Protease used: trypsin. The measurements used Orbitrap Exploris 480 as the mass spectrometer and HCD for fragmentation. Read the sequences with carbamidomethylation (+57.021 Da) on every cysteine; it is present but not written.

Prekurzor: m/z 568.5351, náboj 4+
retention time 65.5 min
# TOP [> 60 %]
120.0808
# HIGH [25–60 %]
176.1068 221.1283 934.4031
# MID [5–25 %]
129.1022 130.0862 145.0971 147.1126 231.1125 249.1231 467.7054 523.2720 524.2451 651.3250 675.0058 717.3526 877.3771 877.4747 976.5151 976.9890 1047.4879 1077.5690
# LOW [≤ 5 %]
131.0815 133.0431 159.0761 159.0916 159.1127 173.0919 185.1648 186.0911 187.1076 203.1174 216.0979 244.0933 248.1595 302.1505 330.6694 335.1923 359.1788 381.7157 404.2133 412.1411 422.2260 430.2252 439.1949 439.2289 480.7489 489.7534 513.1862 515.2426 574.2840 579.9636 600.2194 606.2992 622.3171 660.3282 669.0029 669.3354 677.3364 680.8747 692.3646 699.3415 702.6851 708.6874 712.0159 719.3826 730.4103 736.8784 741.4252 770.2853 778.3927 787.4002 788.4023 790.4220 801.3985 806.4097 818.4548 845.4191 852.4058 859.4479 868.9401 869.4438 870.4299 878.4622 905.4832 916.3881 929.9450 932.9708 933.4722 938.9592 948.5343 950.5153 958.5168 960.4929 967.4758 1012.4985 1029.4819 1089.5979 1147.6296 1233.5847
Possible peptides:
#1 FTASQYRALSVLGCGHTSSTK (99%)
Modified residues: only the fixed ones
Elemental formula: C97H155N29O32S
Backbone bonds with an ion: 17 of 20
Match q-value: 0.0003
Cleavage: one end was not made by the enzyme
Stretches of unproven order: R7-L9, S10-V11
Peak annotations: imm F at 120.0808 | y9 at 934.4031 | a2 at 221.1283 | y10 at 1047.4879 | y9^2 at 467.7054 | b2-H2O at 231.1125 | y19^3 at 675.0058 | b2 at 249.1231 | y7 at 717.3526 | y10^2 at 524.2451 | TA-CO internal at 145.0971 | y5 at 523.2720 | y1 at 147.1126 | y1-H2O at 129.1022 | y8 at 877.3771 | y1-NH3 at 130.0862 | y18^3 at 651.3250 | y8^2 at 439.1949 | TA internal at 173.0919 | y20^3 at 708.6874 | y6 at 660.3282 | y4 at 422.2260 | y9-H2O at 916.3881 | imm C(cam) at 133.0431 | SQ internal at 216.0979 | y2 at 248.1595 | b3-H2O at 302.1505 | y6^2 at 330.6694 | y3-H2O^2 at 159.0916 | SV-CO internal at 159.1127 | y17^2 13C at 933.4722 | y12 at 1233.5847 | SV internal at 187.1076 | y16^2 13C at 869.4438 | y15^2 at 787.4002 | AS-CO internal at 131.0815 | y7^2 at 359.1788 | y18-H2O^2 at 967.4758 | y3 at 335.1923 | y7-H2O at 699.3415 | y10-H2O^2 at 515.2426 | GCGH internal at 412.1411 | y10-H2O at 1029.4819 | y17^2 at 932.9708 | y16^2 at 868.9401 | y17^3 at 622.3171 | y4-H2O at 404.2133 | AS internal at 159.0761